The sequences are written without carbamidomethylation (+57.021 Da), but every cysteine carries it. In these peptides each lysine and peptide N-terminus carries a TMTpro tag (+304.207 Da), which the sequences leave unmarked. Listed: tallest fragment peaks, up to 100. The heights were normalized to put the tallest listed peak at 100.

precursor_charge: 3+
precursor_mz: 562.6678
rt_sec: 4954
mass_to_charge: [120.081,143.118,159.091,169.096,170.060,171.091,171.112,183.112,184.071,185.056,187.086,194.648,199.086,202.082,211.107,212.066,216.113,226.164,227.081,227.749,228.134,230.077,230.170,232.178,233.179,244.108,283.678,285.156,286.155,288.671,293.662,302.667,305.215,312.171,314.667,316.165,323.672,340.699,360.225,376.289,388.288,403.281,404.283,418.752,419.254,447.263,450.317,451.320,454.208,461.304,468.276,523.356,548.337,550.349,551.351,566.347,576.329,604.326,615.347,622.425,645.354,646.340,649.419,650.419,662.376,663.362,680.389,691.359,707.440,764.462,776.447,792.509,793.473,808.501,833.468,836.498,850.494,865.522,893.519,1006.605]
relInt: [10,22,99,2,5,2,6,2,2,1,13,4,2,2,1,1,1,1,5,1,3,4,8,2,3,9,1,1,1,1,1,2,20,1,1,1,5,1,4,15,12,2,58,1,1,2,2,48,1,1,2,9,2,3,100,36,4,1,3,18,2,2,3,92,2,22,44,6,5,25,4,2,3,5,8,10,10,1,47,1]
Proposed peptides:
1) VFVWGLNDK [0.99]
Modifications: only the fixed ones
Precursor error: +1.1 ppm
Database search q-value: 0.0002
Taxon: Homo sapiens
Residues whose order the peaks leave open: none
What each peak is: 120.08 Imm-F, 143.12 internal GL-CO, 159.09 Imm-W, 171.11 internal GL, 202.08 internal ND-CO, 216.11 internal WG-CO, 226.16 y1^2+, 228.13 internal LN, 230.08 internal ND, 244.11 internal WG, 283.68 y2^2+, 285.16 internal GLN, 286.16 internal VW, 305.22 cleaved tag, 340.70 y3^2+, 376.29 a1, 404.28 b1, 451.32 y1, 523.36 a2, 548.34 y2-H2O, 551.35 b2, 566.35 y2, 622.43 a3, 650.42 b3, 662.38 y3-H2O, 663.36 y3-NH3, 680.39 y3, 776.45 y4-NH3, 793.47 y4, 808.50 a4, 833.47 y5-NH3, 836.50 b4, 850.49 y5, 865.52 a5, 893.52 b5, 1006.61 b6

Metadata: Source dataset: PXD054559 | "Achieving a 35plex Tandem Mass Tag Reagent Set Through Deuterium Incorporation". Sampled organism(s): Homo sapiens. Conditions of this sample: material: cells. Digestion enzyme: trypsin. The method of fragmentation was HCD.